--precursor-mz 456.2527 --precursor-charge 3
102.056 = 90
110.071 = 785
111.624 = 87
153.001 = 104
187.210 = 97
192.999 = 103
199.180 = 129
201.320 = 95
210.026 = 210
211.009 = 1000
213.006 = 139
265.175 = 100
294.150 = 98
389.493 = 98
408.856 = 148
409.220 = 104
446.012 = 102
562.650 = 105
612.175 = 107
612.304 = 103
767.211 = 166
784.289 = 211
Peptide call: TTLLQQLM[Oxidation]KM[Oxidation]K (prob. 0.60) / something unlisted (prob. 0.40)
Measured neutral mass: 1365.736 Da
Fragment ions:
294.15,y2

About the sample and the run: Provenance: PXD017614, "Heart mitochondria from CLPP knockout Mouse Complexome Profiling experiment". The biological source of the sample is Mus musculus. Sample details: material: heart mitochondria; extract: digitonin, BN-PAGE gel slices. The proteins were cleaved with trypsin. Instrument of acquisition: Q Exactive. Processing: isotope clusters collapsed and converted to charge 1; other peaks left as measured.